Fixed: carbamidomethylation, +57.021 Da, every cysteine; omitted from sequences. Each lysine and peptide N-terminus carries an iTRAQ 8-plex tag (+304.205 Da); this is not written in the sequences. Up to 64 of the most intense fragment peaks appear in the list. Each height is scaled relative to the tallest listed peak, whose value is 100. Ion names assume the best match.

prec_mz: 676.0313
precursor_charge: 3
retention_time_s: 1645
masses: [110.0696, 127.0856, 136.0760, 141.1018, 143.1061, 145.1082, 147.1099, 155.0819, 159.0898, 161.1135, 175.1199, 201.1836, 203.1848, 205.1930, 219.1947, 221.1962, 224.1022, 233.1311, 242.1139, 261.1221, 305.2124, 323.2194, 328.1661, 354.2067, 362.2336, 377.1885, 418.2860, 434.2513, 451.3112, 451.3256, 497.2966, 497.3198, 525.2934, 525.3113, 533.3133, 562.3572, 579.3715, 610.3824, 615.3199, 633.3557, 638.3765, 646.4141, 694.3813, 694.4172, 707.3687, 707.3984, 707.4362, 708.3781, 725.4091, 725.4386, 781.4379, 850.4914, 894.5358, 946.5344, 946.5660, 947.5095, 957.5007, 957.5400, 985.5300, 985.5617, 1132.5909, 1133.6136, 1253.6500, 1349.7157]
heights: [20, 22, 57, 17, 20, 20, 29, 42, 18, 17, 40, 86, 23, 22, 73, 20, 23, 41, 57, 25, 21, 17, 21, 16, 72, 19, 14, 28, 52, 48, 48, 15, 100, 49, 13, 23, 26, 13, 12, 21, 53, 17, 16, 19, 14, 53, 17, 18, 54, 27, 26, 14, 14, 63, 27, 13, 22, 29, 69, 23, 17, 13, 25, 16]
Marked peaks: b2 (525.2934), b1 (362.2336), b6 (985.5300), imm(Y) (136.0760), b4 (725.4091), b4-18 (707.3984), b3 (638.3765), y1 (451.3112), a2 (497.2966), y2 (579.3715), y4 (781.4379), y2-17 (562.3572), tag ion (305.2124), y3 (694.4172), b7 (1132.5909), y5 (894.5358), a3 (610.3824)
Possible identities: {"GYISPYFISDQK": "firm"}
Theoretical neutral mass: 2025.1033 Da | Error: -15.4 ppm | Bond coverage: 10 of 11 | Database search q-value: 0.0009 | Order not shown by the fragments: P5-Y6

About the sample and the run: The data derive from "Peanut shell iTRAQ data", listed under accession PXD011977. This sample is of Arachis hypogaea origin. The sample: run type: fraction series; material: shell; extract: high-pH reversed-phase peptide fraction; itraq channels: mixed treatment conditions. The protein sample was treated with trypsin for digestion. Spectrometer: TripleTOF 5600.